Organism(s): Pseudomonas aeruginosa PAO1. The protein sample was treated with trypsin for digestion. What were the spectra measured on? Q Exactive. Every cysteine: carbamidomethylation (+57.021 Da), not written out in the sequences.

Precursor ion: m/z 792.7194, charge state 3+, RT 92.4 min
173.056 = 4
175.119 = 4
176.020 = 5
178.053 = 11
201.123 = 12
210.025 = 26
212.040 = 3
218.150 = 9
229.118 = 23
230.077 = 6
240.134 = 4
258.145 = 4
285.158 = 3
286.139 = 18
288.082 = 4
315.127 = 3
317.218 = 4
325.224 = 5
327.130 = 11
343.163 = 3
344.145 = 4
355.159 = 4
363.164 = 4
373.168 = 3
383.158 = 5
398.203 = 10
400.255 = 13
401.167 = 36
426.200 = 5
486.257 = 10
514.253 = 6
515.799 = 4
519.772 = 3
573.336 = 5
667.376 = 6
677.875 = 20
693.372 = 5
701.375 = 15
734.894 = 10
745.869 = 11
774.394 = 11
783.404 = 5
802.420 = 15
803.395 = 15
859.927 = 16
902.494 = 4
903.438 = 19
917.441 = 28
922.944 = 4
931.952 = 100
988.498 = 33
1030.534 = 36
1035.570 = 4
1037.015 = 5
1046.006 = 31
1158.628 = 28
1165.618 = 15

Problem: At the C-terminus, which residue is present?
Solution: K, lysine.

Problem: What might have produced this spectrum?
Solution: GDLDLGSLDSEEDKKAQEEVAK (99%)

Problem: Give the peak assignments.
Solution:
- 218.150: y2
- 317.218: y3
- 774.394: y7
- 902.494: y8
- 515.799: y9^2+
- 745.869: y13^2+
- 859.927: y15^2+
- 903.438: y16^2+
- 931.952: y17^2+
- 988.498: y18^2+
- 1046.006: y19^2+
- 173.056: b2
- 286.139: b3
- 401.167: b4
- 514.253: b5
- 201.123: y2-NH3
- 922.944: y17-H2O^2+
- 383.158: b4-H2O
- 258.145: a3
- 486.257: a5
- 229.118: int DL
- 344.145: int DLD

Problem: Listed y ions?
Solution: y2, y3, y7, y8, y9, y13, y15, y16, y17, y18 and y19.